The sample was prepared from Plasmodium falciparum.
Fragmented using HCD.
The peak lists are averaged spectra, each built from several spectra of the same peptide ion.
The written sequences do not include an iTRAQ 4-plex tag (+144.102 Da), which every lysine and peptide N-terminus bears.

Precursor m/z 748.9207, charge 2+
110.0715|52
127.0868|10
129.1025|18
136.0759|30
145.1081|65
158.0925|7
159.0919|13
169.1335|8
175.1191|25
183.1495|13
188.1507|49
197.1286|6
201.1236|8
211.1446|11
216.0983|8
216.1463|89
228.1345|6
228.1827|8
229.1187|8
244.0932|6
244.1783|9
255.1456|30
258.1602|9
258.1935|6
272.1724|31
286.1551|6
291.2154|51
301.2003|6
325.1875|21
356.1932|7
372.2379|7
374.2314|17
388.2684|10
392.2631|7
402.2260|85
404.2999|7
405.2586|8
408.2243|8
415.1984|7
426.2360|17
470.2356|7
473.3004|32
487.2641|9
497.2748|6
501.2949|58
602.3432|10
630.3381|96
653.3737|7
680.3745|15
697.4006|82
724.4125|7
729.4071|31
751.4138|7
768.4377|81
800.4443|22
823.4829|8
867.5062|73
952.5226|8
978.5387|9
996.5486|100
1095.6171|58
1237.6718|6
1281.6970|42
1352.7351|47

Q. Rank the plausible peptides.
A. AWVEVAPLNTPR
Confidence: 99%

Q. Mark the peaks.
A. 145.1081 = whole tag | 158.0925 = y1-NH3 | 159.0919 = Imm-W | 175.1191 = y1 | 183.1495 = internal PL-CO | 188.1507 = a1 | 201.1236 = internal VE-CO | 211.1446 = internal PL | 216.0983 = internal NT | 216.1463 = b1 | 228.1345 = internal LN | 229.1187 = internal VE | 255.1456 = y2-NH3 | 258.1602 = internal WV-CO | 272.1724 = y2 | 286.1551 = internal WV | 325.1875 = internal PLN | 356.1932 = y3-NH3 | 374.2314 = a2 | 402.2260 = b2 | 415.1984 = internal WVE | 426.2360 = internal PLNT | 470.2356 = y4-NH3 | 473.3004 = a3 | 487.2641 = y4 | 501.2949 = b3 | 602.3432 = a4 | 630.3381 = b4 | 680.3745 = y6-NH3 | 697.4006 = y6 | 729.4071 = b5 | 751.4138 = y7-NH3 | 768.4377 = y7 | 800.4443 = b6 | 867.5062 = y8 | 978.5387 = y9-H2O | 996.5486 = y9 | 1095.6171 = y10 | 1281.6970 = y11

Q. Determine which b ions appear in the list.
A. b1, b2, b3, b4, b5 and b6.

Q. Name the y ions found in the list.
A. y1, y2, y4, y6, y7, y8, y9, y10 and y11.